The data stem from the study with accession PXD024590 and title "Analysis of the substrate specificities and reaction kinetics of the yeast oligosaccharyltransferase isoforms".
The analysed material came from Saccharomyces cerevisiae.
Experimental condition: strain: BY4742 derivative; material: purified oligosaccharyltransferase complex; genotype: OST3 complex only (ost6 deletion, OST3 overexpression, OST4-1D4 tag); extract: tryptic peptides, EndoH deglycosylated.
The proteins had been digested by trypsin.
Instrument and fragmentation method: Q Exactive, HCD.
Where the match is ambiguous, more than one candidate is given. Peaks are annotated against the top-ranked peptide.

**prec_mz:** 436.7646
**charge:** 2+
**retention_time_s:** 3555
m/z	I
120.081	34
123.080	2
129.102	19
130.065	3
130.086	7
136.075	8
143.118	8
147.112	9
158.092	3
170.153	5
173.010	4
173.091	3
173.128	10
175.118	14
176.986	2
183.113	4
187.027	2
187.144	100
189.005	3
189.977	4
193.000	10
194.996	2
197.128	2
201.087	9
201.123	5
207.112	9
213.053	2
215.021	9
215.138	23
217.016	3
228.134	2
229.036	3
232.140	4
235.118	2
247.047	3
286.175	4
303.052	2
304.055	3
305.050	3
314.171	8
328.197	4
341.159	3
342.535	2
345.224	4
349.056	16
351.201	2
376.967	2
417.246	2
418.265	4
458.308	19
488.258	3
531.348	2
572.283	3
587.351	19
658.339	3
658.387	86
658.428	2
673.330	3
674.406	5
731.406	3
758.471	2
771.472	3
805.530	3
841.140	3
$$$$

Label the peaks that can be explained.
y1 at 175.118 | y2 at 232.140 | y3 at 345.224 | y4 at 458.308 | y5 at 587.351 | y6 at 658.387 | y7 at 771.472 | b2 at 215.138 | b3 at 286.175 | y1-NH3 at 158.092 | y3-NH3 at 328.197 | b2-H2O at 197.128 | a2 at 187.144 | int(AE-CO) at 173.091 | int(AE) at 201.087 | int(LAE) at 314.171

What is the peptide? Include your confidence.
TLAELLGR (confidence 99%)

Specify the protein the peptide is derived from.
Small ribosomal subunit protein bS1m (MRP51, Q02950), residues 2 to 9.

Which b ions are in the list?
b2 and b3.